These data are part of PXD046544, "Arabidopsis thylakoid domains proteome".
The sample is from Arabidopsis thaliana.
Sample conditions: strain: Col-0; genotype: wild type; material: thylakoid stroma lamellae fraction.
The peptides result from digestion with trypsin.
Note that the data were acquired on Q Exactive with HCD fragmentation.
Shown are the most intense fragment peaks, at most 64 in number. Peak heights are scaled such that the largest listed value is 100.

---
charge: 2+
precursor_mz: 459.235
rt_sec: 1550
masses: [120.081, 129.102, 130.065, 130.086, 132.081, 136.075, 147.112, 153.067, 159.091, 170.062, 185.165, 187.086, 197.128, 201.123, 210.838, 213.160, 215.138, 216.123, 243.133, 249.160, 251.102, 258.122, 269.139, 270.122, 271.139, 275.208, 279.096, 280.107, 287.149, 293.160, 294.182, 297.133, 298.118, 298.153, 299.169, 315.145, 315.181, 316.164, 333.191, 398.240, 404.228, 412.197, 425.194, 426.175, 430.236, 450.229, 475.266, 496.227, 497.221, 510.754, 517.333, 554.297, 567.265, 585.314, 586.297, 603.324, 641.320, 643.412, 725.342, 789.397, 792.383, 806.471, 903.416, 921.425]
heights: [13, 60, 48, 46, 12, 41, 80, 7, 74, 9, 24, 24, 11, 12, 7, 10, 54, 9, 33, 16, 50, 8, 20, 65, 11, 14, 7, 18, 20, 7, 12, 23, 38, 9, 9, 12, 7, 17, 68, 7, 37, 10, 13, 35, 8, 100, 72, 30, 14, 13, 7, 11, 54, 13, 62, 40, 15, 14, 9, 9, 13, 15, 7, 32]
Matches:
* QWQAAWK (prob. 0.99)
Modifications: none | Matched intensity: 56% | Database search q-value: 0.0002
What each peak is: {"precursor-H2O++": 450.23, "y1": 147.11, "immonium W": 159.09, "y4": 475.27, "y2": 333.19, "y5-NH3": 586.30, "y1-H2O": 129.10, "b5-H2O": 567.27, "y1-NH3": 130.09, "y5": 603.32, "b2-NH3": 298.12, "y3": 404.23, "b3-NH3": 426.18, "b4-H2O": 496.23, "b2-H2O": 297.13, "a2": 287.15, "y2-NH3": 316.16, "b3-H2O": 425.19, "b2": 315.15, "int. QAA": 271.14, "y6": 789.40, "int. AW": 258.12, "y2-H2O": 315.18}